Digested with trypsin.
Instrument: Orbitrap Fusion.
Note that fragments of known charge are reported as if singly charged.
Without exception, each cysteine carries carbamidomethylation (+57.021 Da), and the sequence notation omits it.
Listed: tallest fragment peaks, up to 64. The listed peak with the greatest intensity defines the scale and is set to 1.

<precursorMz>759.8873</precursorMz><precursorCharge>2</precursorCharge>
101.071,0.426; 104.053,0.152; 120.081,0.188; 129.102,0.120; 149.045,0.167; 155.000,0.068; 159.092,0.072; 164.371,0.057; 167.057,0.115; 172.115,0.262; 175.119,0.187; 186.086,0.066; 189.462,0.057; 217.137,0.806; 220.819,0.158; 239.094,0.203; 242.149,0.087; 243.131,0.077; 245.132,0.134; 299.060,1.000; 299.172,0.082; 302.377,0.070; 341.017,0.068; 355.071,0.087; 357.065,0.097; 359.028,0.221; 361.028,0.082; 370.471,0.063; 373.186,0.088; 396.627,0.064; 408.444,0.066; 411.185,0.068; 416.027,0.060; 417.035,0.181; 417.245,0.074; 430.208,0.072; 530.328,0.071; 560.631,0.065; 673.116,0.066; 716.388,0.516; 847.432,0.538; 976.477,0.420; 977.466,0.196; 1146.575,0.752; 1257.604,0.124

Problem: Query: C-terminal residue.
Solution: R = arginine.

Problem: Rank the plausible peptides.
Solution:
- MLQGLEMGELLER (0.99)

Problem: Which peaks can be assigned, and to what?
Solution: a2 at 217.137, y10 at 1146.575, y7 at 847.432, y6 at 716.388, imm Q at 101.071, y8 at 976.477, y1 at 175.119, imm M at 104.053, b2 at 245.132, y11-NH3 at 1257.604, b3 at 373.186, LQ internal at 242.149, LQG internal at 299.172, LE internal at 243.131, y3 at 417.245, b4 at 430.208, y4 at 530.328, QG internal at 186.086

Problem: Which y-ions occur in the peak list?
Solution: y1, y3, y4, y6, y7, y8 and y10.

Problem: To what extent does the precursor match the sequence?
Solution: Theory gives m/z 759.8864; the error is then +1.2 ppm.